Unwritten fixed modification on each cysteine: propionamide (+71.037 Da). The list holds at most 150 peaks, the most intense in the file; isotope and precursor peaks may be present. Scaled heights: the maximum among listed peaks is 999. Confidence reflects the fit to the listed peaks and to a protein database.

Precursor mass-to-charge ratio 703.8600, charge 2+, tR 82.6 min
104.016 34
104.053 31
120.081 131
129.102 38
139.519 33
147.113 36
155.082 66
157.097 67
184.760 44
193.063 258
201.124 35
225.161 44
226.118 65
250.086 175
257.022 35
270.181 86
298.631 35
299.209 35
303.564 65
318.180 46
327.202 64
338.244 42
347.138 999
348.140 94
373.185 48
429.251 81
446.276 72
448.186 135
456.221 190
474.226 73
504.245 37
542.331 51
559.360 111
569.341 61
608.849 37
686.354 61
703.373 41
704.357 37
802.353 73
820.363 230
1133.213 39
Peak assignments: 120.08 immonium F; 129.10 a2+; 155.08 int PG; 157.10 b2+; 193.06 y1+; 226.12 int PGA; 250.09 y2+; 270.18 b3+; 318.18 int LFG; 347.14 y3+; 348.14 y3+ M+1; 373.19 int PGAF; 448.19 y4+; 569.34 b6-H2O+; 802.35 y8-H2O+; 820.36 y8+
Candidate: GVLFGLPGAFTPGC
P(correct): 99%
PTMs: only the fixed ones; Molecular formula: C66H99N15O17S; Share of listed intensity explained: 65%; Bond coverage: 7 of 13; Source protein: Peroxiredoxin-5, mitochondrial (PRDX5, Q9BGI1); Organism: Bos taurus; Precursor neutral mass: 1405.705 Da; Termini: one end was not made by the enzyme; Stretches of unproven order: G1-V2, F4-L6, P7-F10

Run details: organism=Bos taurus. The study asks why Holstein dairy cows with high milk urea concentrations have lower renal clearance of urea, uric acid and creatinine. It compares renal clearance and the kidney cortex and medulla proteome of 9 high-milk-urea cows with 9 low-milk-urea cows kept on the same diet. Experimental condition: strain: German Holstein; material: kidney cortex and medulla; medium: total mixed ration, 15% crude protein. The sample was digested using trypsin. Spectra were acquired on Q Exactive HF.